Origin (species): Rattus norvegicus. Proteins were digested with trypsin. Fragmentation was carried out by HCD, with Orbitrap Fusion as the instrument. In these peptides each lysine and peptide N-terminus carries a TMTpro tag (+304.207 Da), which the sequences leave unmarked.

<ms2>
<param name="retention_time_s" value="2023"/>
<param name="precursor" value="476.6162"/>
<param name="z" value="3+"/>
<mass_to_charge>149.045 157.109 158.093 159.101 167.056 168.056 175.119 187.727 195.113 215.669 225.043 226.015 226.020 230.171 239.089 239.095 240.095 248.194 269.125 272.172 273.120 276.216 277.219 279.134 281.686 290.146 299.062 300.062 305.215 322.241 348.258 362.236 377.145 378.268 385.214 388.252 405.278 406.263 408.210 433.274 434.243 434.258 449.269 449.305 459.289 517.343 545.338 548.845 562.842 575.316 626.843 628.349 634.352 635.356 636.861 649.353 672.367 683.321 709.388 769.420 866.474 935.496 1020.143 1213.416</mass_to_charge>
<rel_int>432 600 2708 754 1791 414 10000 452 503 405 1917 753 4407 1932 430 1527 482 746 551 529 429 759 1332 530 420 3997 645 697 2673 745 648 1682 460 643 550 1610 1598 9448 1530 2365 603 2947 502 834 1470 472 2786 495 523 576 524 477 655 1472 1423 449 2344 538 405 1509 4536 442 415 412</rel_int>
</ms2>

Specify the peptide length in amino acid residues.
Number of residues: 10.

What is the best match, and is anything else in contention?
TRPPPTVAER, 0.99

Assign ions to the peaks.
y(1) at 175.119, y(5) at 575.316, y(6) at 672.367, y(7) at 769.420, y(7)++ at 385.214, y(8) at 866.474, b(1) at 406.263, b(2)++ at 281.686, b(8)++ at 562.842, y(1)-H2O at 157.109, y(1)-NH3 at 158.093, b(2)-NH3 at 545.338, a(1) at 378.268, intact tag at 305.215

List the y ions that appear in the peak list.
y1, y5, y6, y7 and y8.

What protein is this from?
BTB/POZ domain-containing protein 17 (Btbd17, A6HKJ0), residues 270 to 279; the same sequence is also encoded elsewhere (other genes: 1).

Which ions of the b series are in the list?
b1, b2 and b8.